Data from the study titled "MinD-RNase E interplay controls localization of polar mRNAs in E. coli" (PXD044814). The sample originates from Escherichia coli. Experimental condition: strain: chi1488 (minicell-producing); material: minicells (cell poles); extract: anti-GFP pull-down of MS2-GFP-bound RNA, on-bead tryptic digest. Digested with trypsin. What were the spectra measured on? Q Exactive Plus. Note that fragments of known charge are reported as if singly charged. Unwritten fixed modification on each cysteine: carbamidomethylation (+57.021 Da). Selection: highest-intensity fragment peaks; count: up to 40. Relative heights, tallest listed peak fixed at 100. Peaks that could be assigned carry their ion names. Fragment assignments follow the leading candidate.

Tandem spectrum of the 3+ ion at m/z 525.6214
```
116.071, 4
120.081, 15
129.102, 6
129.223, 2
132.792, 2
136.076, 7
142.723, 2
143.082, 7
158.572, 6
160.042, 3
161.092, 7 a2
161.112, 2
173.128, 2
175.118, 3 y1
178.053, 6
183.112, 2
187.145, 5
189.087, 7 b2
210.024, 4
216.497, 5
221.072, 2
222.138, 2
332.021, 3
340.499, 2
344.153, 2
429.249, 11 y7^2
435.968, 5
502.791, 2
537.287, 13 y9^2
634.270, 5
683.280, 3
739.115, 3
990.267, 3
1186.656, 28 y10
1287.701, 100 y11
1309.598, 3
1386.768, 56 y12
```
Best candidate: STVTITDLARENVR
Confidence: fairly confident
Modifications: none
Calculated mass: 1573.8424 Da
Cleavages seen: 6 of 13
Taxon: Escherichia coli
Neutral mass: 1573.842 Da
Order not fixed by the main ion series: S1-T2, T6-D7, L8-V13